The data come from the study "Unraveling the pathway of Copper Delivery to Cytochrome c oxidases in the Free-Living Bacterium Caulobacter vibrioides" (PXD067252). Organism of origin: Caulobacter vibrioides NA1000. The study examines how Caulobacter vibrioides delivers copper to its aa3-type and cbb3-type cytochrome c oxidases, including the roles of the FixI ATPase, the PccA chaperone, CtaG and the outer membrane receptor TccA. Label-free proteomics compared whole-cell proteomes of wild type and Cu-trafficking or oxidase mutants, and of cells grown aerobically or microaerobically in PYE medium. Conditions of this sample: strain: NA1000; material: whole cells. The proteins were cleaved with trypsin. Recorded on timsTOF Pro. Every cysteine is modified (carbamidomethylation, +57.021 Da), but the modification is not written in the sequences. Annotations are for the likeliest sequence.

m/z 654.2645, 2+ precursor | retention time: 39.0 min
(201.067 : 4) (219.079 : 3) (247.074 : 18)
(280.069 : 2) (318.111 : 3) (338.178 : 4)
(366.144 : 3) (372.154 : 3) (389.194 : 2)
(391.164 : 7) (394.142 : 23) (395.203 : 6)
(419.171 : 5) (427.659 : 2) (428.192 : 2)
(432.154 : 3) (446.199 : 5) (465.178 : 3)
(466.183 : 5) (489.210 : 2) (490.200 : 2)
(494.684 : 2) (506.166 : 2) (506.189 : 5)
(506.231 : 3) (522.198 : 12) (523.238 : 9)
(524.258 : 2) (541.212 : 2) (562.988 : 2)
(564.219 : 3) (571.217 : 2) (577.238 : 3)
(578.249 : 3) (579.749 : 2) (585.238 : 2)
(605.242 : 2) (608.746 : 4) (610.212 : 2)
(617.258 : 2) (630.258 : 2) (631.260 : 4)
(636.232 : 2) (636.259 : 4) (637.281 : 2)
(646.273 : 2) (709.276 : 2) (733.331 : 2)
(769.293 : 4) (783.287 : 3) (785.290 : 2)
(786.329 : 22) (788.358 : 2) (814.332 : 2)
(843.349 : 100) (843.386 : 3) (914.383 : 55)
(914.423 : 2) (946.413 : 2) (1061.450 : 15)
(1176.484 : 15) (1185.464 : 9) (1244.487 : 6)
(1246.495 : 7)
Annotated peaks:
219.08  a2
247.07  b2
318.11  internal-MEG
338.18  y2
366.14  a3
394.14  b3
395.20  y3
465.18  b4
506.23  y4-H2O
522.20  b5
637.28  y5-H2O
769.29  y6-NH3
786.33  y6
843.35  y7
914.38  y8
1061.45  y9
1176.48  y10
Top candidate: MDFAGMMEGYR, firm, 99%
Mods: none
Chemical formula: C55H82N14O17S3
Precursor error: -0.0 ppm
Cleavages seen: 7 of 10
Protein: Endoribonuclease L-PSP (CCNA_01143, A0A0H3C8R2)
Position in protein: 111-121
Protein's organism: Caulobacter vibrioides